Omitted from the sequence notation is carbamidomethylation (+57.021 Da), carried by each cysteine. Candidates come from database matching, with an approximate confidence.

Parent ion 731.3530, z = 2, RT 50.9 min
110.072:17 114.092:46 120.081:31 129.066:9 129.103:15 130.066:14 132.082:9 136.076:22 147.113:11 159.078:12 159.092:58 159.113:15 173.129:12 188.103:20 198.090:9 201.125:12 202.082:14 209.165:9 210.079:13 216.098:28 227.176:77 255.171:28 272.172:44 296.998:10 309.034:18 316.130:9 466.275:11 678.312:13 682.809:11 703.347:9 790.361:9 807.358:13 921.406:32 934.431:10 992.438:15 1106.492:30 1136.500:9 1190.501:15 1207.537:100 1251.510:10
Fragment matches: 272.172 [y2 +PR] | 678.312 [y5 +NYE] | 807.358 [y6 +E] | 921.406 [y7 +N] | 992.438 [y8 +A] | 1106.492 [y9 +N] | 1207.537 [y10 +T] | 255.171 [b2 +(ac)-VI] | 1190.501 [y10-NH3] | 114.092 [a1] | 227.176 [a2] | 188.103 [int. TN-CO] | 216.098 [int. TN] | 136.076 [immonium Y]
Call: (ac)-VITNANENYEPR (prob. 0.75)
Neutral mass: 1460.691 Da

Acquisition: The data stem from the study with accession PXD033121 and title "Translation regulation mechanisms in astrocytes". Organism of origin: Mus musculus. For digestion, trypsin was used. Mass spectrometer Q Exactive HF, fragmentation HCD.